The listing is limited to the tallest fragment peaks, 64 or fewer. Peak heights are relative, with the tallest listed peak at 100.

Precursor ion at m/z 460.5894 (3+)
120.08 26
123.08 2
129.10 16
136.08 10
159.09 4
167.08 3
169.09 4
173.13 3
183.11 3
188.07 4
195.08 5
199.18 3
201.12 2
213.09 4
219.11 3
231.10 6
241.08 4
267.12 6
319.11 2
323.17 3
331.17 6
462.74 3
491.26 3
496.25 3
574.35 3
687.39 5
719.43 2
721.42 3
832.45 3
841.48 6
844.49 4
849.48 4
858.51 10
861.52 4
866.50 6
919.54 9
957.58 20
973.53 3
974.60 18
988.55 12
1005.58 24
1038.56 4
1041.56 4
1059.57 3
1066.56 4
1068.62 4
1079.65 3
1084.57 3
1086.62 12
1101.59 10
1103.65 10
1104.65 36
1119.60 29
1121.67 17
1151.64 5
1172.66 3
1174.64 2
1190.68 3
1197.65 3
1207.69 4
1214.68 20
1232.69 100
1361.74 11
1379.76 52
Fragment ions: 866.50 y6, 1121.67 y8, 1101.59 b8, 1214.68 b9, 574.35 y4-NH3, 721.42 y5-NH3, 849.48 y6-NH3, 1005.58 y7-NH3, 1104.65 y8-NH3, 1232.69 y9-H2O, 241.08 b2-H2O, 496.25 b4-H2O, 1084.57 b8-NH3, 1197.65 b9-NH3, 231.10 a2, 1379.76 precursor, 120.08 immonium F
Ranking: {"EEVRQFRRLF": "90%"}
Modifications: none
Calculated mass: 1378.7470 Da
Bond coverage: 4 of 9
Organism: Homo sapiens
Precursor neutral mass: 1378.746 Da

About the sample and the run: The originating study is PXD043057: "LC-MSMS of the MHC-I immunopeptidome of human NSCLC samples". Sample organism: Homo sapiens. There was no protease digestion in this experiment. Acquisition was done on orbitrap.